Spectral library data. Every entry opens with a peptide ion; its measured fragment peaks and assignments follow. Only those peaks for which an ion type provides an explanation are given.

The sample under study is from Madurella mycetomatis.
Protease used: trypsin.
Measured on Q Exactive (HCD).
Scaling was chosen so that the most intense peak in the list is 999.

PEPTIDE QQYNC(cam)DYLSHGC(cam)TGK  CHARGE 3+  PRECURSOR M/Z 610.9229
147.11	197	y1
167.09	54	HG-CO internal
186.12	89	y2-H2O
195.09	111	HG internal
201.12	67	LS internal
204.13	298	y2
225.10	250	SH internal
239.11	358	b2-H2O
240.10	364	b2-NH3
251.10	107	DY-CO internal
257.12	104	b2
275.08	132	NC(cam) internal
276.06	260	C(cam)D internal
278.11	180	YN internal
279.10	62	DY internal
282.12	84	SHG internal
287.17	56	y3-H2O
305.18	258	y3
330.15	131	y6 2+
373.67	105	y7 2+
390.11	194	NC(cam)D internal
395.20	60	LSHG internal
402.17	139	b3-H2O
403.16	52	b3-NH3
430.21	128	y8 2+
439.13	145	C(cam)DY internal
442.15	99	SHGC(cam) internal
447.20	53	y4-H2O
465.21	202	y4
511.74	89	y9 2+
516.22	207	b4-H2O
517.21	71	b4-NH3
522.23	931	y5
553.17	57	YNC(cam)D internal
649.26	63	y11 2+
659.29	492	y6
676.25	62	b5-H2O
677.24	50	b5-NH3
697.78	63	y12-NH3 2+
706.30	70	y12 2+
728.31	106	y7-H2O
746.33	999	y7
791.28	696	b6-H2O
841.40	72	y8-H2O
859.41	375	y8
954.34	170	b7-H2O
1022.47	199	y9
1137.50	116	y10
1138.50	120	y10 13C
Match confidence: 99%

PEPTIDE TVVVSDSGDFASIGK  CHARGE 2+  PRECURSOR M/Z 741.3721
147.11	62	y1
173.13	999	a2
186.12	63	y2-H2O
187.11	63	y2-NH3
201.12	977	b2
204.13	154	y2
300.19	284	b3
317.22	104	y3
404.25	188	y4
475.29	114	y5
622.36	147	y6
1182.56	127	y12
Match confidence: 90%